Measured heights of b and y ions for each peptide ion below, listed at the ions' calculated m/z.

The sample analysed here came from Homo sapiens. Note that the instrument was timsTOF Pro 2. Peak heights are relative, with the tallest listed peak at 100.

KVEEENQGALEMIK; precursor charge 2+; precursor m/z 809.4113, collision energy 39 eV
BEGIN PEAKS
- (260.197 98%) [y2]
- (357.213 100%) [b3]
- (486.256 25%) [b4]
- (520.280 87%) [y4]
- (633.364 75%) [y5]
- (729.341 53%) [b6]
- (761.423 100%) [y7]
- (1132.567 53%) [y10]
- (1227.585 71%) [b11]
- (1471.710 21%) [b13]
END PEAKS

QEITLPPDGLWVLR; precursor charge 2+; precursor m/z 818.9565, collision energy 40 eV
BEGIN PEAKS
- (472.240 100%) [b4]
- (585.324 61%) [b5]
- (743.456 44%) [y6]
- (858.483 30%) [y7]
- (894.457 37%) [b8]
- (1052.589 90%) [y9]
- (1165.673 43%) [y10]
- (1379.805 21%) [y12]
END PEAKS

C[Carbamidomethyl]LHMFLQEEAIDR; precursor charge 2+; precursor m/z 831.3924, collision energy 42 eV
BEGIN PEAKS
- (411.181 100%) [b3]
- (542.221 50%) [b4]
- (603.310 48%) [y5]
- (689.290 71%) [b5]
- (732.352 30%) [y6]
- (802.374 48%) [b6]
- (860.411 86%) [y7]
- (973.495 75%) [y8]
- (1120.563 64%) [y9]
- (1251.604 35%) [y10]
- (1388.663 80%) [y11]
END PEAKS

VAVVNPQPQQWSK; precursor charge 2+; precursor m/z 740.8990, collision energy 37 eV
BEGIN PEAKS
- (270.181 74%) [b3]
- (369.250 29%) [b4]
- (420.224 61%) [y3]
- (483.293 27%) [b5]
- (548.283 71%) [y4]
- (580.345 61%) [b6]
- (676.341 48%) [y5]
- (708.404 23%) [b7]
- (773.394 100%) [y6]
- (901.453 33%) [y7]
- (998.505 34%) [y8]
- (1112.548 29%) [y9]
- (1211.617 27%) [y10]
END PEAKS

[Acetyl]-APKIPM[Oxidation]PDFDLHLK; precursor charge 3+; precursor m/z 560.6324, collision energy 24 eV
BEGIN PEAKS
- (255.674 2%) [y4 2+]
- (260.197 8%) [y2]
- (313.187 4%) [y5 2+]
- (386.721 19%) [y6 2+]
- (397.217 5%) [b7 2+]
- (397.256 7%) [y3]
- (444.235 4%) [y7 2+]
- (452.287 3%) [b4]
- (454.731 3%) [b8 2+]
- (492.761 100%) [y8 2+]
- (510.340 17%) [y4]
- (528.265 4%) [b9 2+]
- (549.340 5%) [b5]
- (566.279 2%) [y9 2+]
- (585.779 3%) [b10 2+]
- (625.367 39%) [y5]
- (642.321 2%) [b11 2+]
- (696.375 66%) [b6]
- (710.850 12%) [b12 2+]
- (767.392 7%) [b13 2+]
- (772.435 40%) [y6]
- (793.428 3%) [b7]
- (887.462 42%) [y7]
- (908.455 23%) [b8]
- (984.515 60%) [y8]
- (1055.523 2%) [b9]
- (1170.550 1%) [b10]
- (1283.634 3%) [b11]
END PEAKS

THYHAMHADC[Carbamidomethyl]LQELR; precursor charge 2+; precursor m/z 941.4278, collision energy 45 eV
BEGIN PEAKS
- (402.177 95%) [b3]
- (539.236 100%) [b4]
- (610.273 60%) [b5]
- (658.388 27%) [y5]
- (741.314 55%) [b6]
- (818.419 46%) [y6]
- (1004.483 38%) [y8]
- (1141.542 66%) [y9]
- (1343.620 100%) [y11]
- (1643.742 43%) [y13]
END PEAKS

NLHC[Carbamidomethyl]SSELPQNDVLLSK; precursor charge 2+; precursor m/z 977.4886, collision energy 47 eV
BEGIN PEAKS
- (347.229 44%) [y3]
- (365.193 38%) [b3]
- (460.313 53%) [y4]
- (525.224 42%) [b4]
- (559.381 46%) [y5]
- (788.451 32%) [y7]
- (941.415 100%) [b8]
- (1013.563 44%) [y9]
- (1342.721 22%) [y12]
- (1589.784 26%) [y14]
END PEAKS